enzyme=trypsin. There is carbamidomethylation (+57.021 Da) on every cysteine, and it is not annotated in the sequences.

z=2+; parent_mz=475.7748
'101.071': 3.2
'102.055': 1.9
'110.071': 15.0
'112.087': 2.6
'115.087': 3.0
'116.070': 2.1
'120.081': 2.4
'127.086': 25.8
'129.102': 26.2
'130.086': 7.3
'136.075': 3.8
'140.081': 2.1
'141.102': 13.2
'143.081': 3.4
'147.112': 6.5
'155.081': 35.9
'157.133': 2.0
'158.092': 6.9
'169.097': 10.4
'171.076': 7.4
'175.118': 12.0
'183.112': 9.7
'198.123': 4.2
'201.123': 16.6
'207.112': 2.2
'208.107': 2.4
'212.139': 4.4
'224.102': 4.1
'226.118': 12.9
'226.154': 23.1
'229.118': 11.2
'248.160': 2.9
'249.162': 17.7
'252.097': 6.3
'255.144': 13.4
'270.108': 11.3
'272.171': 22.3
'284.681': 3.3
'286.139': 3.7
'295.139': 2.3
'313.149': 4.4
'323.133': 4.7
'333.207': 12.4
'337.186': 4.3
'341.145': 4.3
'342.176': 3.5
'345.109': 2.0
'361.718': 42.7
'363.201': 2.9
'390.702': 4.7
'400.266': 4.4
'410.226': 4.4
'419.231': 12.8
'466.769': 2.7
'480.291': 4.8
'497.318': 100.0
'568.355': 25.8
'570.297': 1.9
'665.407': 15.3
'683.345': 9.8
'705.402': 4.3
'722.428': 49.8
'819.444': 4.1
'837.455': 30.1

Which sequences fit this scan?
IN[Deamidated]GPAPKPR
Conf.: 99%

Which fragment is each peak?
175.12: y1+ +R, 272.17: y2+ +P, 400.27: y3+ +K, 497.32: y4+ +P, 249.16: y4++, 568.36: y5+ +A, 284.68: y5++, 665.41: y6+ +P, 333.21: y6++, 722.43: y7+ +G, 361.72: y7++, 837.46: y8+ +N[Deamidated], 419.23: y8++, 229.12: b2+ +IN[Deamidated], 286.14: b3+ +G, 158.09: y1-NH3+, 255.14: y2-NH3+, 480.29: y4-NH3+, 705.40: y7-NH3+, 201.12: a2+, 466.77: prec-H2O++, 127.09: int GP-CO, 141.10: int PA-CO, 155.08: int GP, 169.10: int PA, 226.12: int GPA, 226.15: int PK, 270.11: int N[Deamidated]GP, 341.15: int N[Deamidated]GPA, 112.09: immonium R-NH3